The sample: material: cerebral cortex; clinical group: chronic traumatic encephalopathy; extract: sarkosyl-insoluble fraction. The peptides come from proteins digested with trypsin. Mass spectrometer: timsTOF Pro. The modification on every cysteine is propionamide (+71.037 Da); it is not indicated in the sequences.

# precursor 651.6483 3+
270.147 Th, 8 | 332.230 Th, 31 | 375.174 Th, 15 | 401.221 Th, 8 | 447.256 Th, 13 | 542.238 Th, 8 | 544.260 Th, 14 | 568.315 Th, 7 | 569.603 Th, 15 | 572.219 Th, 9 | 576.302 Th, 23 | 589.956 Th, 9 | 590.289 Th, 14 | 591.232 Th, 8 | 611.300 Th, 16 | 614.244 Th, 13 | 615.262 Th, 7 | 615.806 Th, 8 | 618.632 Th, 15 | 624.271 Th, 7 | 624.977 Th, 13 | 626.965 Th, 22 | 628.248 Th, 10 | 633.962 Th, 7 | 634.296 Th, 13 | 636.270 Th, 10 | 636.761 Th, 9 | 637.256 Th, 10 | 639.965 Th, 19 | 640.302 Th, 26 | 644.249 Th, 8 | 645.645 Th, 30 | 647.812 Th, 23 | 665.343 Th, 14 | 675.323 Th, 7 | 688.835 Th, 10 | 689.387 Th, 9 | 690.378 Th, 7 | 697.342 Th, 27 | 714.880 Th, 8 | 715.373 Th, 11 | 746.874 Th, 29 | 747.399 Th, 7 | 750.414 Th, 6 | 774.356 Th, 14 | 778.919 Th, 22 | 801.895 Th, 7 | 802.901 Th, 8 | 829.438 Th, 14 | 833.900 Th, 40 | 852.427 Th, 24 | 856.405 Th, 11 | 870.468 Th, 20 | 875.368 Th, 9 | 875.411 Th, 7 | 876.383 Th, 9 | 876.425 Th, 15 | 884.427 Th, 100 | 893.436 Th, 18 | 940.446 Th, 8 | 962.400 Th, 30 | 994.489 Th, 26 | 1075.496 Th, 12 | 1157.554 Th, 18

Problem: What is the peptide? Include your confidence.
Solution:
* GQTCVVHYTGM(ox)LEDGKK | 0.99

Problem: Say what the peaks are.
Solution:
332.230	y3
447.256	y4
542.238	b5-H2O
576.302	y5
589.956	y15+++
590.289	y15+++ isotope
615.806	y11-CH4SO++
624.271	b11-NH3++
645.645	parent-H2O+++
647.812	y11++
665.343	y12-CH4SO++
688.835	y12-NH3++
689.387	y6
697.342	y12++
714.880	y13-CH4SO++
746.874	y13++
829.438	y8-CH4SO
833.900	y14++
852.427	y15-CH4SO++
875.411	y15-H2O++
876.425	y8-NH3
884.427	y15++
893.436	y8
994.489	y9
1157.554	y10